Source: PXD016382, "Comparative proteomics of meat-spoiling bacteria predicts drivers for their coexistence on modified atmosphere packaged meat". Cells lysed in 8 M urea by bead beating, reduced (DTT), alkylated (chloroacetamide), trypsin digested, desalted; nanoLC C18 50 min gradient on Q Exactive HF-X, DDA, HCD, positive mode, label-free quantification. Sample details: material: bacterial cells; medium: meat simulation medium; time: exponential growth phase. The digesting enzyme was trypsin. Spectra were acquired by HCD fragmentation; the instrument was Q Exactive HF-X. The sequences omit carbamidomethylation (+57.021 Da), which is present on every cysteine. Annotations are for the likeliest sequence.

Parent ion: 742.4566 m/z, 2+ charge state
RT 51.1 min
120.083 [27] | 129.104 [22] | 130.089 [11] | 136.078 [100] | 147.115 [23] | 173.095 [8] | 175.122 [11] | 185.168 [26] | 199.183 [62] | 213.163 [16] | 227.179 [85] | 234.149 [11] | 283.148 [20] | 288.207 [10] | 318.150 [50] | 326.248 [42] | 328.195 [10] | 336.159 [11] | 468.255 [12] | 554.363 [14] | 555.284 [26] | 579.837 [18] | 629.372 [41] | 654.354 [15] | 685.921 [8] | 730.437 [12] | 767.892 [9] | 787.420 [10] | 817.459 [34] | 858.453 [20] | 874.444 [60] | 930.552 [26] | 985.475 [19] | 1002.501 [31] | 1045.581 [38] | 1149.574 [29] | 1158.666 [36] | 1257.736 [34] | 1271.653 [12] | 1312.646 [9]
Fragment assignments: 147.115 -> y1, 730.437 -> y6, 817.459 -> y7, 930.552 -> y8, 1045.581 -> y9, 1158.666 -> y10, 579.837 -> y10^2, 1257.736 -> y11, 629.372 -> y11^2, 227.179 -> b2, 326.248 -> b3, 554.363 -> b5, 129.104 -> y1-H2O, 130.089 -> y1-NH3, 199.183 -> a2, 185.168 -> IV-CO internal, 213.163 -> IV internal, 328.195 -> VLD internal
Candidates:
#1 IIVLDLSANRLEK - 0.99
Modifications: none
Elemental formula: C66H118N18O20
Calculated monoisotopic mass: 1482.8770 Da
Error: +14.6 ppm
Matched intensity: 52%
Protein: Butanediol dehydrogenase (bdhA, A0A1D2L4Z9)
Protein positions: 195-207
Organism: Brochothrix thermosphacta
Measured neutral mass: 1482.899 Da
Stretches of unproven order: A8-E12